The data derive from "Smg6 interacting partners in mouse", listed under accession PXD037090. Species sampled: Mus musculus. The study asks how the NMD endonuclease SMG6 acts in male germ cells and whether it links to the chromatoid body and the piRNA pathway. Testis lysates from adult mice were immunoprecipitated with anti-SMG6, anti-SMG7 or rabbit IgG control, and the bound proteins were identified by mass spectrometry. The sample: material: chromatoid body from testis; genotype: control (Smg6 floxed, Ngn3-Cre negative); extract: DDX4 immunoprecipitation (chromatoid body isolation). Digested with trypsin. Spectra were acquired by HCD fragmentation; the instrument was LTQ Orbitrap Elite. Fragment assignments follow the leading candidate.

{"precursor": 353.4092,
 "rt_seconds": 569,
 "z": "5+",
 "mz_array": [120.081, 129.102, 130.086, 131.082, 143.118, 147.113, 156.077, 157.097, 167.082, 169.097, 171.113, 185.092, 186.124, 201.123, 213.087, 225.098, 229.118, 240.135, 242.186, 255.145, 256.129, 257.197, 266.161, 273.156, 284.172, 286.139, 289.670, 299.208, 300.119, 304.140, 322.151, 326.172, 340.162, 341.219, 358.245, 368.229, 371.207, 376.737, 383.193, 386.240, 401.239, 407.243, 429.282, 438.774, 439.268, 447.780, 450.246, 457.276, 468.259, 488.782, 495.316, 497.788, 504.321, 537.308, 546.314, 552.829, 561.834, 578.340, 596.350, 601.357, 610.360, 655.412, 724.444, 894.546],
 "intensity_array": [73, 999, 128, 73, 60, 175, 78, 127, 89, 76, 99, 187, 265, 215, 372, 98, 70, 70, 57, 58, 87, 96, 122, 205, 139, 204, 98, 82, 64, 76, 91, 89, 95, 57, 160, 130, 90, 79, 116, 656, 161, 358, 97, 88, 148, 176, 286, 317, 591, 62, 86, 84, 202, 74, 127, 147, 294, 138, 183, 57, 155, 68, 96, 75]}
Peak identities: 147.113 -> y1, 284.172 -> y2, 371.207 -> y3, 468.259 -> y4, 596.350 -> y5, 724.444 -> y6, 894.546 -> y8, 447.780 -> y8²⁺, 504.321 -> y9²⁺, 561.834 -> y10²⁺, 610.360 -> y11²⁺, 407.243 -> y11³⁺, 186.124 -> b2, 273.156 -> b3, 386.240 -> b4, 457.276 -> b5, 129.102 -> y1-H2O, 130.086 -> y1-NH3, 266.161 -> y2-H2O, 450.246 -> y4-H2O, 578.340 -> y5-H2O, 438.774 -> y8-H2O²⁺, 495.316 -> y9-H2O²⁺, 552.829 -> y10-H2O²⁺, 601.357 -> y11-H2O²⁺, 169.097 -> b2-NH3, 255.145 -> b3-H2O, 256.129 -> b3-NH3, 368.229 -> b4-H2O, 439.268 -> b5-H2O, 358.245 -> a4, 429.282 -> a5, 143.118 -> int LG-CO, 157.097 -> int SP-CO, 167.082 -> int SP-H2O, 171.113 -> int LG, 185.092 -> int SP, 201.123 -> int SL, 213.087 -> int PD, 225.098 -> int SH, 229.118 -> int DL, 242.186 -> int LK, 257.197 -> int KK, 286.139 -> int DLG, 299.208 -> int GLK, 300.119 -> int SPD, 304.140 -> int PSH-H2O, 322.151 -> int PSH, 326.172 -> int PDL, 383.193 -> int PDLG
Peptide matches:
- KGSLASPDLGLKKPSHK	almost certain
Modifications: none
Molecular formula: C78H135N23O23
Theoretical neutral mass: 1762.0101 Da
Precursor mass error: -0.3 ppm
Cleavages seen: 14 of 16
Observed mass: 1762.010 Da
Residues the ladder does not order: K1-G2, G10-L11